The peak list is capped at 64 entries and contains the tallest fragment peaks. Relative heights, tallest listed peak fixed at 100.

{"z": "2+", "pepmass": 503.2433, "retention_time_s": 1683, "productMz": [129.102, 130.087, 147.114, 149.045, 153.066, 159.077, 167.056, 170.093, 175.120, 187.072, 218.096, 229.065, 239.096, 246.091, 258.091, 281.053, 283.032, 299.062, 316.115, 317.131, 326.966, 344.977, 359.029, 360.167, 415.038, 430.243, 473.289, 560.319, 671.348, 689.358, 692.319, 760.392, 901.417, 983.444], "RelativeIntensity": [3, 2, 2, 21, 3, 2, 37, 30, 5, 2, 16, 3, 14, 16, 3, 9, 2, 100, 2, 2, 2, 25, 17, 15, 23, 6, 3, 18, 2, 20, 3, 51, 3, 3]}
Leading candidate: NMAESLGAGR [0.99]
Molecular formula: C39H68N14O15S
Mass error: +1.1 ppm
Share of listed intensity explained: 29%
Protein: Kinesin (BruAb1_1029, Q57DA5)
Matched peaks:
y8+ 760.392
y7+ 689.358
y6+ 560.319
b2+ 246.091
a2+ 218.096
y1+ 175.120
b2-NH3+ 229.065
y5+ 473.289
b3+ 317.131
y7-H2O+ 671.348

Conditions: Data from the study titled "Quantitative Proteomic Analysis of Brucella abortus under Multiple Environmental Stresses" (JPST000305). The biological source of the sample is Brucella abortus. Brucella abortus was exposed for 3 h to seven single stresses (serum, nutrient starvation, acid/heat/salt/osmotic, peroxide/nitric oxide, oxygen deficiency, iron limitation, polymyxin B) and a combined multi-stress, then compared with a control grown in tryptic soy broth. Label-free proteomics quantified the proteome changes, with two biological and two technical replicates per condition. Conditions of this sample: strain: 104-M; material: cells. The protease here was trypsin. The measurements were made on Q Exactive.